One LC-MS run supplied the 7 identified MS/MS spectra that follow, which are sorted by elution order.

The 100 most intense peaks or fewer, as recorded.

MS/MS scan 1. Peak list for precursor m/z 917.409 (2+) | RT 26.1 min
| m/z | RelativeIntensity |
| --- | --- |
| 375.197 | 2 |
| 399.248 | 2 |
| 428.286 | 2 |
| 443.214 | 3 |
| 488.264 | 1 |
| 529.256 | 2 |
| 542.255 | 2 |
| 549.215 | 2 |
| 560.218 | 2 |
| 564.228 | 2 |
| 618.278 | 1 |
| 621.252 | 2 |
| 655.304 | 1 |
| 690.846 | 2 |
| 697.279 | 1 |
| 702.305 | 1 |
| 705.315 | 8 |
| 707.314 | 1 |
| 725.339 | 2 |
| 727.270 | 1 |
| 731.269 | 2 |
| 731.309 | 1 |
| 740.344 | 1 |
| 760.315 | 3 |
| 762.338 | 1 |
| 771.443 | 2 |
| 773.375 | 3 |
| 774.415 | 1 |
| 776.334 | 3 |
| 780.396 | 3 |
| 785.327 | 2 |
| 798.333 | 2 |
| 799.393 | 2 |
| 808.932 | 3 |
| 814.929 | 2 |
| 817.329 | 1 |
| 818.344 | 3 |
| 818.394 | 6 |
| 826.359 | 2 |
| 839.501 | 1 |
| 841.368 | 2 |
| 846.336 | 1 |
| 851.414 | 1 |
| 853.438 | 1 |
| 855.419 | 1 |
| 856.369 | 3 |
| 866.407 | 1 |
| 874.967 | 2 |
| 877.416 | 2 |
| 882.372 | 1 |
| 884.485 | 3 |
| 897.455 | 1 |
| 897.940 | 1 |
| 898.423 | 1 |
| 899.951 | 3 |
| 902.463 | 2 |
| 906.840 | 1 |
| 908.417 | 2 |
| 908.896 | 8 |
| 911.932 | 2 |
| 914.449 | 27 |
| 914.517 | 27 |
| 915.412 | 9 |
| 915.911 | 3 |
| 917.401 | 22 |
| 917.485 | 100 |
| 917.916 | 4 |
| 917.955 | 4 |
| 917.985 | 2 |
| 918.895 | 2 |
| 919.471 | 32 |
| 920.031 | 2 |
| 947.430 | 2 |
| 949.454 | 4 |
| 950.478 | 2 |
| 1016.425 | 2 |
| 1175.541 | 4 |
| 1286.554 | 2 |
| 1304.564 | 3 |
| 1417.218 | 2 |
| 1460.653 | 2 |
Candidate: VVDESEGGNEISNEEAR
Chance of being right: 99%
Modifications: none
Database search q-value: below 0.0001
Measured neutral mass: 1832.803 Da
Peaks accounted for: 917.401: precursor^2 | 705.315: y(6) | 908.896: precursor-17^2 | 818.394: y(7) | 1175.541: y(11) | 443.214: b(4) | 1304.564: y(12) | 818.344: y(15)^2 | 1016.425: b(10) | 375.197: y(3) | 908.417: precursor-18^2 | 947.430: y(8) | 1286.554: y(12)-18 | 618.278: y(5)

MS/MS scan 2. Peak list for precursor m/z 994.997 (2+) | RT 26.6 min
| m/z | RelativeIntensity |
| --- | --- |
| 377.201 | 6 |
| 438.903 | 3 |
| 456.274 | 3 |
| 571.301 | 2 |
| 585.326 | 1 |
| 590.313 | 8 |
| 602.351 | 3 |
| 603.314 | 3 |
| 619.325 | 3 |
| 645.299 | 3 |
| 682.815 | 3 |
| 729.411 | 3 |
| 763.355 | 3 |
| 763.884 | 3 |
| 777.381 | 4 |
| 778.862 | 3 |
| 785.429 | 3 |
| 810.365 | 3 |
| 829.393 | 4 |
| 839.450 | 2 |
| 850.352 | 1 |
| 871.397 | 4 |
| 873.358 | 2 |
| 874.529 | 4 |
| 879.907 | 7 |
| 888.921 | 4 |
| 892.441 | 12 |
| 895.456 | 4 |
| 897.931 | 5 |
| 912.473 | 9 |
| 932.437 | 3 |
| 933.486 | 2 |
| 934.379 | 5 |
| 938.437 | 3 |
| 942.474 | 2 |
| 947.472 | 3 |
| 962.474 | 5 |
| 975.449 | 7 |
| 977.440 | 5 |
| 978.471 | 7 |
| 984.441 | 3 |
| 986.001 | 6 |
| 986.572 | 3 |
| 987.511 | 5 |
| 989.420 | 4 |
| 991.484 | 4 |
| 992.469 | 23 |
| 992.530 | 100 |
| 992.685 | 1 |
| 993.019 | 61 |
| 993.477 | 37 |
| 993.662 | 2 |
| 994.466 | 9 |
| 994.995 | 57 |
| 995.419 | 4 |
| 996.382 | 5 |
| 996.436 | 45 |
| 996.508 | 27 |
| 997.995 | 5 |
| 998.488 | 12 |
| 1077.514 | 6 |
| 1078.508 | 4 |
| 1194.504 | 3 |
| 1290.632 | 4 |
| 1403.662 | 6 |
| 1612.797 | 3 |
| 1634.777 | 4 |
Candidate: LVAATENNVNANSTNVETK
Chance of being right: 90%
Modifications: none
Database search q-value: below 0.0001
Measured neutral mass: 1987.979 Da
Peaks accounted for: 994.995: precursor^2 | 892.441: y(8) | 912.473: b(9) | 590.313: y(5) | 879.907: y(17)-18^2 | 986.001: precursor-18^2 | 1077.514: y(10) | 377.201: y(3) | 888.921: y(17)^2 | 1290.632: y(12) | 1078.508: y(10) M+1 | 1634.777: y(15) | 895.456: b(9)-17 | 456.274: b(5) | 1612.797: b(16) | 938.437: y(18)^2 | 585.326: b(6)

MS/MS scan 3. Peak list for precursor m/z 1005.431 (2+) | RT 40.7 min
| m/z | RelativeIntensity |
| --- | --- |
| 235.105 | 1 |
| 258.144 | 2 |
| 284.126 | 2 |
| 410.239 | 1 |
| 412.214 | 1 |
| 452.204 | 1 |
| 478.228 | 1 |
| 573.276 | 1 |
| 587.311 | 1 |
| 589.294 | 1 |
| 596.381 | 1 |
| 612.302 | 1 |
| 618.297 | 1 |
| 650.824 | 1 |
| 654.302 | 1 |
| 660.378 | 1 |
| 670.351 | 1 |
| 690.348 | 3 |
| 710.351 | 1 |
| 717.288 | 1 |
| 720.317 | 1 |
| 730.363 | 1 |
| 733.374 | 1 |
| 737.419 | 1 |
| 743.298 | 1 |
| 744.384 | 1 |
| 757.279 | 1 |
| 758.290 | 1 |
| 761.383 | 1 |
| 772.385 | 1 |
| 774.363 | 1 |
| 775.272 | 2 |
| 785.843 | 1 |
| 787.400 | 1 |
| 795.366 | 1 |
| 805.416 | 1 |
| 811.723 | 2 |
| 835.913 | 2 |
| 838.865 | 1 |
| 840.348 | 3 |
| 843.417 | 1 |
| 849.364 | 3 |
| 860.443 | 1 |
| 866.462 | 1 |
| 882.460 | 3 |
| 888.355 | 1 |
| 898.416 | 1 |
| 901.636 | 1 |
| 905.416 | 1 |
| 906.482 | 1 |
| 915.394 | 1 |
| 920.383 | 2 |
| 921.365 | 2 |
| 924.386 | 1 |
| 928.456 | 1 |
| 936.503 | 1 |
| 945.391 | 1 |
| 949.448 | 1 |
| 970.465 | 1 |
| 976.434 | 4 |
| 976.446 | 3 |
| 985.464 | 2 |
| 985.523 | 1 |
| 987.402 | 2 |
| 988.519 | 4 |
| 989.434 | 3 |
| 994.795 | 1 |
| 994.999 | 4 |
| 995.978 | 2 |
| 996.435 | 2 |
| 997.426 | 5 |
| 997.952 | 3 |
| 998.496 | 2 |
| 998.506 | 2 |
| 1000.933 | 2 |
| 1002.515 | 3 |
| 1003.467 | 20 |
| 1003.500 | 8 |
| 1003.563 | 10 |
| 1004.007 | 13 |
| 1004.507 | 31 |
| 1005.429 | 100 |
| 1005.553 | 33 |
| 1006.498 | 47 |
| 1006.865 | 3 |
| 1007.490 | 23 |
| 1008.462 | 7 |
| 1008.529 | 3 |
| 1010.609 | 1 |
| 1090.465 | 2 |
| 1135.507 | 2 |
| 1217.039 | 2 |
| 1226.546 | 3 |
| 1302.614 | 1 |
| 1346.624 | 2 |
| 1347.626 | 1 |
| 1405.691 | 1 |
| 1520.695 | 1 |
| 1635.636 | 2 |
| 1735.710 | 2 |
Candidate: YFEDEVHNGNWDEVEK
Chance of being right: 85%
Other candidates: something unlisted 15%
Modifications: none
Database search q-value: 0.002
Measured neutral mass: 2008.847 Da
Peaks accounted for: 1005.429: precursor^2 | 976.434: y(8) | 1635.636: b(13) | 920.383: b(7) | 996.435: precursor-18^2 | 258.144: y(2)-18 | 1090.465: y(9) | 785.843: y(13)^2 | 915.394: y(15)-17^2

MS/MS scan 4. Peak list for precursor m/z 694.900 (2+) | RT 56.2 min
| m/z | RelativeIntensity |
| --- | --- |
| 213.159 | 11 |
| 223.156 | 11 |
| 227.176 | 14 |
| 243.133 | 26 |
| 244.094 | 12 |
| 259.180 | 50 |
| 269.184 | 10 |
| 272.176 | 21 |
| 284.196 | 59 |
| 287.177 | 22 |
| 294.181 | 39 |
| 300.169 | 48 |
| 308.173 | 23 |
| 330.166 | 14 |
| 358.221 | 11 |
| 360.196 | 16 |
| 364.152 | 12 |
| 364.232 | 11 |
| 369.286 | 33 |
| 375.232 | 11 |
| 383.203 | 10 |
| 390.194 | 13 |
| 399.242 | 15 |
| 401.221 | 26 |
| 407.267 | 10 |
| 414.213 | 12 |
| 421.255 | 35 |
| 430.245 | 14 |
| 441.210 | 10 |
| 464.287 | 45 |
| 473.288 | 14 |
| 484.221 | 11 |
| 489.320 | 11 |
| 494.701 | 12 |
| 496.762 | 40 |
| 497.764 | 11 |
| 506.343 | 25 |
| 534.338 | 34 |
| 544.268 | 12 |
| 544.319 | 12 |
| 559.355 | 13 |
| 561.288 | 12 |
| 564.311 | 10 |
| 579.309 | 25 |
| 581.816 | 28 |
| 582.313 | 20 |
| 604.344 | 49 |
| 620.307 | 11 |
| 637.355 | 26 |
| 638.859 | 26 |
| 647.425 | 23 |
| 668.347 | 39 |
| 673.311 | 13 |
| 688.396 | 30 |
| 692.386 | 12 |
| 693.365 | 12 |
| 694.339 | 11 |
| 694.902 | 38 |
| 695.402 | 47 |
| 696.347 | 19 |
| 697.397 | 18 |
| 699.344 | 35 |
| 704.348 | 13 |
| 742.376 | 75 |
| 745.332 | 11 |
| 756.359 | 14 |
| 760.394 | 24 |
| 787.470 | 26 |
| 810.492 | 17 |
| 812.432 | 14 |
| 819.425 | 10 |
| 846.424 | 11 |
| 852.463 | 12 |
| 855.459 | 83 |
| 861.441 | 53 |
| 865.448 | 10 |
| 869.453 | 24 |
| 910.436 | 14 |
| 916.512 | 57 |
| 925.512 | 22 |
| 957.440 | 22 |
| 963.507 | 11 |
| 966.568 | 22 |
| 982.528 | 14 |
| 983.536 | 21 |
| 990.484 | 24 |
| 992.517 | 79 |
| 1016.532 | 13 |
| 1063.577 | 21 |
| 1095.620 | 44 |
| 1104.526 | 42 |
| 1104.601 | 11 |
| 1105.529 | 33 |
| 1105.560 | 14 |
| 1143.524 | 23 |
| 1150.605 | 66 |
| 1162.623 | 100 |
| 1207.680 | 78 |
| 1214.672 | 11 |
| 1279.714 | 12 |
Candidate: LIGLHLYDGLFK
Chance of being right: 99%
Modifications: none
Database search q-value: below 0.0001
Measured neutral mass: 1387.785 Da
Peaks accounted for: 1162.623: y(10) | 855.459: y(7) | 992.517: y(8) | 742.376: y(6) | 284.196: b(3) | 695.402: precursor^2 M+1 | 464.287: y(4) | 1095.620: b(10) | 496.762: y(8)^2 | 294.181: y(2) | 694.902: precursor^2 | 421.255: internal IGLH | 534.338: b(5) | 581.816: y(10)^2 | 506.343: a(5) | 579.309: y(5) | 308.173: internal GLH | 647.425: b(6) | 925.512: b(8) | 582.313: y(10)^2 M+1 | 810.492: b(7) | 227.176: b(2) | 982.528: b(9) | 414.213: internal HLY | 364.232: internal LHL | 407.267: y(3)

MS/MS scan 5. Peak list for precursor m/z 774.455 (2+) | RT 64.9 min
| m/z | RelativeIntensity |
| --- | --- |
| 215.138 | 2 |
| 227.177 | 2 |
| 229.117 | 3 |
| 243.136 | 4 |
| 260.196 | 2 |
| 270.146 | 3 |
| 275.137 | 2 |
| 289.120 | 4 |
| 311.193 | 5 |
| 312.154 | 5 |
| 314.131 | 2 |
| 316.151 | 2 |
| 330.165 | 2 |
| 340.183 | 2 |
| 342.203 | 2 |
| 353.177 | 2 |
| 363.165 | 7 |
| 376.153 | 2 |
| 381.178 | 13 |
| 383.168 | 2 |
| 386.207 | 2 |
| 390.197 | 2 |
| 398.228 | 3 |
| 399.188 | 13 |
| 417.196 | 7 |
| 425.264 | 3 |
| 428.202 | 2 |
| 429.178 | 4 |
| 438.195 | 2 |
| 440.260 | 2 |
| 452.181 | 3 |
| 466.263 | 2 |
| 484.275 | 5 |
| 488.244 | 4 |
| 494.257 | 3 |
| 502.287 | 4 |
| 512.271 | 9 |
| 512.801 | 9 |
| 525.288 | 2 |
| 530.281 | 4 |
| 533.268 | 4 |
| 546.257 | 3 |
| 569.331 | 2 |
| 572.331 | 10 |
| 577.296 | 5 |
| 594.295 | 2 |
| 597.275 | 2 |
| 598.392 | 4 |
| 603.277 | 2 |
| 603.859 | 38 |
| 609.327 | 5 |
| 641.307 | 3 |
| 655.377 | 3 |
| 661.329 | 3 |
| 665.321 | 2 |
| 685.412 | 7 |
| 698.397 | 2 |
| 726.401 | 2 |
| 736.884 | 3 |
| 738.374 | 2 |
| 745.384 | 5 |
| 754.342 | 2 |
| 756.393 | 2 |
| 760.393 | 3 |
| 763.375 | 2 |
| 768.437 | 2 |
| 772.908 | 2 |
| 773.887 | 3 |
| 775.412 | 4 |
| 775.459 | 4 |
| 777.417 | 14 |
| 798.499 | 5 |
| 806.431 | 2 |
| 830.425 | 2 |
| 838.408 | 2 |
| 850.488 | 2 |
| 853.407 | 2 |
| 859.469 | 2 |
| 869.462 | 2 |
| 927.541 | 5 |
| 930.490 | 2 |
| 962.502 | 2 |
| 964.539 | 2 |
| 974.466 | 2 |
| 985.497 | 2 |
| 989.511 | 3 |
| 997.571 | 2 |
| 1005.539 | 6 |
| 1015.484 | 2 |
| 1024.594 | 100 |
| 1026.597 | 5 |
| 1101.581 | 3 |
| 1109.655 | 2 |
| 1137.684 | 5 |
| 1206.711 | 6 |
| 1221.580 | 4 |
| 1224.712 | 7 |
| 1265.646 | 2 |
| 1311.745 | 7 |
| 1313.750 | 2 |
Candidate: DLIPPSEVVPQLLK
Chance of being right: 90%
Modifications: none
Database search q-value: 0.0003
Measured neutral mass: 1546.895 Da
Peaks accounted for: 603.859: y(11)^2 | 1206.711: y(11) | 598.392: y(5) | 229.117: b(2) | 1109.655: y(10) | 260.196: y(2) | 342.203: b(3)

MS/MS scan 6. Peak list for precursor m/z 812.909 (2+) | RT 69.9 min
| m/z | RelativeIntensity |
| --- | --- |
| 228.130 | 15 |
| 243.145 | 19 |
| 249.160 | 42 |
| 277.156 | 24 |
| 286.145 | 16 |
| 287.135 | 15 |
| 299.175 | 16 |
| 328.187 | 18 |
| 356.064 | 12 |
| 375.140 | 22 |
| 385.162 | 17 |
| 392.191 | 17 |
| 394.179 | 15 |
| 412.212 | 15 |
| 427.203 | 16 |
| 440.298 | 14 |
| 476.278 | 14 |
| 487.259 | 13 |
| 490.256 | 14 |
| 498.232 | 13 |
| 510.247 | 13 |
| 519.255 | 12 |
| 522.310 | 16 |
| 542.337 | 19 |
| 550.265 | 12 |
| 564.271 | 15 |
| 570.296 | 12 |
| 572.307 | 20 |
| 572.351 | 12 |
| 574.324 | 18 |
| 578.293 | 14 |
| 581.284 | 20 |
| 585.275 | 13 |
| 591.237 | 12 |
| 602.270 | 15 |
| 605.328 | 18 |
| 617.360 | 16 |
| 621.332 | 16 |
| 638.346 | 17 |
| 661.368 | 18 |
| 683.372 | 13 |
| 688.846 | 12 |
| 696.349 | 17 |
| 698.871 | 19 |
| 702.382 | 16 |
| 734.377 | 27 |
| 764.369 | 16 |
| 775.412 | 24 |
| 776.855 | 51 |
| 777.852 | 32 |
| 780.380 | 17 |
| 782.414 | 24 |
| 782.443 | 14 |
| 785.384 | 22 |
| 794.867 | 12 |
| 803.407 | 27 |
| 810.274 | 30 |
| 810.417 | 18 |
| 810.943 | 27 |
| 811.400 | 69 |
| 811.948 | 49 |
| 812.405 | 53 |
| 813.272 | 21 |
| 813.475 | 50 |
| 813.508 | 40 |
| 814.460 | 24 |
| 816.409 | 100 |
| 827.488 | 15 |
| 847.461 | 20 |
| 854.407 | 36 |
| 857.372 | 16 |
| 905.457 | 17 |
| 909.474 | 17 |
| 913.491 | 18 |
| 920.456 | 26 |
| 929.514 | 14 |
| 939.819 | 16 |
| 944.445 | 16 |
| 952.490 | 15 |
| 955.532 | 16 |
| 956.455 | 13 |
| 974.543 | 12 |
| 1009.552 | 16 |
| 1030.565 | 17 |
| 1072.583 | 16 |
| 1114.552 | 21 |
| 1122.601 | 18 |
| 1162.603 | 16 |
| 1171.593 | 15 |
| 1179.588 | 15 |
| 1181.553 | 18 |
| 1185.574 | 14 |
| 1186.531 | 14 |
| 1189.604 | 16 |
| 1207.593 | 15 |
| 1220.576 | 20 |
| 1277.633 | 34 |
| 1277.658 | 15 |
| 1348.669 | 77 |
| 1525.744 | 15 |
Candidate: YLADSDLLEMIVDK
Chance of being right: 90%
Modifications: none
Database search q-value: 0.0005
Measured neutral mass: 1623.803 Da
Peaks accounted for: 1348.669: y(12) | 249.160: a(2) | 1277.633: y(11) | 734.377: y(6) | 277.156: b(2) | 847.461: y(7) | 605.328: y(5) | 1162.603: y(10)

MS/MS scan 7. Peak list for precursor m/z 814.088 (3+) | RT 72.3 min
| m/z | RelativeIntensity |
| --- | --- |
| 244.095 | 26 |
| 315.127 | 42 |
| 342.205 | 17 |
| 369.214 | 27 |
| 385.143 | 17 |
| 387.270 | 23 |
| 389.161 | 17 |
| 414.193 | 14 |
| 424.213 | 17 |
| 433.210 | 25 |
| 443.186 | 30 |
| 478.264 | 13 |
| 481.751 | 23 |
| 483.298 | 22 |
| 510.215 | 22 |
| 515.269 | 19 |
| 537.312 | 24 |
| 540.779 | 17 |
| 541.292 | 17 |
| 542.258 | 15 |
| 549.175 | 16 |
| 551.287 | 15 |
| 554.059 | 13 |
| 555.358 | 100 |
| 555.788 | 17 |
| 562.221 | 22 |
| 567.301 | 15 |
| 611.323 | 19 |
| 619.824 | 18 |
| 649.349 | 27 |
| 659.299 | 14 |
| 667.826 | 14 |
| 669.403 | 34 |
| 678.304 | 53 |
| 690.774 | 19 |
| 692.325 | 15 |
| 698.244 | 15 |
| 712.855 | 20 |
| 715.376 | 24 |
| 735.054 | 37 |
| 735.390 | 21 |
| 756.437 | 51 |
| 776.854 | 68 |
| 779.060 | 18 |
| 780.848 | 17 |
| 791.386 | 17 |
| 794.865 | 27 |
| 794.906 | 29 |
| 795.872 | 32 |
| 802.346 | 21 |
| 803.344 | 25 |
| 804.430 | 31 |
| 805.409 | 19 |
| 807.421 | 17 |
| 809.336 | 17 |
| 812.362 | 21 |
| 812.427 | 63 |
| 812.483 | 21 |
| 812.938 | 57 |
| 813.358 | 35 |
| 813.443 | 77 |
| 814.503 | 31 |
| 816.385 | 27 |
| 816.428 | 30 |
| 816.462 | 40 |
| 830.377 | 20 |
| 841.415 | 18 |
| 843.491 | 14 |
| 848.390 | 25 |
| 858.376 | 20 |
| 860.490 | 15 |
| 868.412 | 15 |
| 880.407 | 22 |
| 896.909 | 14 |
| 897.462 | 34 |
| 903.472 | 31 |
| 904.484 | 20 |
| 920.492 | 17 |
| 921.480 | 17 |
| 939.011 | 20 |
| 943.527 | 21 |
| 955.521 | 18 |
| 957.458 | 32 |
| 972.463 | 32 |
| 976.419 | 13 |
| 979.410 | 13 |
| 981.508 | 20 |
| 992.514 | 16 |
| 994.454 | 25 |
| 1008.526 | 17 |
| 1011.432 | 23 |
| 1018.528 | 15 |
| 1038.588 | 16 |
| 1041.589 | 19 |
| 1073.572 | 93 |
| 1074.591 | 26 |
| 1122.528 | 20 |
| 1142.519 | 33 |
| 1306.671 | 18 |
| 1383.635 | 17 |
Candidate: DQATYVSTQFLIGLM[+15.9949]SNPALVR
Chance of being right: 90%
Modifications: oxidation on M15
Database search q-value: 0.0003
Measured neutral mass: 2439.242 Da
Peaks accounted for: 555.358: y(5) | 1073.572: y(10) | 678.304: b(6) | 756.437: y(7) | 315.127: b(3) | 669.403: y(6) | 903.472: y(8) | 244.095: b(2) | 994.454: b(9) | 848.390: b(8)-18 | 387.270: y(3) | 562.221: b(5)-17 | 976.419: b(9)-18

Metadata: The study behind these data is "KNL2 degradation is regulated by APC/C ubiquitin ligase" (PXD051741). The sample derives from Arabidopsis thaliana. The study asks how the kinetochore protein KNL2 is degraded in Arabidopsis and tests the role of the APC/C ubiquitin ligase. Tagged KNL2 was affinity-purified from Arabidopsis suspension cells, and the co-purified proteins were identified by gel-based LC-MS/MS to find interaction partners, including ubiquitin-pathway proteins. Conditions of this sample: extract: IgG bead affinity purification, in-gel tryptic digest. Enzymatic digestion was performed using trypsin. Analysis was carried out on maXis.